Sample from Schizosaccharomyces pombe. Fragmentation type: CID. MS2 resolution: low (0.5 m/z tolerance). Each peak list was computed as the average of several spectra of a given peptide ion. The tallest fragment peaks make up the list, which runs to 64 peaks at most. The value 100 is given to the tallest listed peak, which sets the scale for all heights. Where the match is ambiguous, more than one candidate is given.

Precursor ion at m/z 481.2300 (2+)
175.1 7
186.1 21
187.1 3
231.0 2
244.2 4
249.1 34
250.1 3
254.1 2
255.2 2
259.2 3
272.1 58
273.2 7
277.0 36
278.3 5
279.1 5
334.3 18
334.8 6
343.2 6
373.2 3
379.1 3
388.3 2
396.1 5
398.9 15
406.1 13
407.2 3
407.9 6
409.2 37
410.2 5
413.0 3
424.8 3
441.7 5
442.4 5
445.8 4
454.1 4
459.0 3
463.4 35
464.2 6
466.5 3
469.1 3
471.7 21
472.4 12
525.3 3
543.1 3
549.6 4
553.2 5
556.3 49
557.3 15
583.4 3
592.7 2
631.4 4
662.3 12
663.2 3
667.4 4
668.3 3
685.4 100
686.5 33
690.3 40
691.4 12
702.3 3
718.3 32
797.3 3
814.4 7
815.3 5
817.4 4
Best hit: FEEFHPR [99%]
Calculated monoisotopic mass: 960.4454 Da
Explained intensity: 68%
Source protein: Sterol-4-alpha-carboxylate 3-dehydrogenase erg26, decarboxylating (erg26, O43050)
Position in protein: 66-72
Peaks accounted for:
y1	175.1
y2	272.1
y3	409.2
y4	556.3
y5	685.4
y6	814.4
b2	277.0
b3	406.1
b4	553.2
b5	690.3
y2-H2O	254.1
y2-NH3	255.2
y5-H2O	667.4
y5-H2O^2	334.3
y6-NH3	797.3
y6-H2O^2	398.9
a2	249.1
a5	662.3
p-H2O^2	472.4
b3 isotope	407.2
y3 isotope	410.2
y4 isotope	557.3
y5 isotope	686.5
b5 isotope	691.4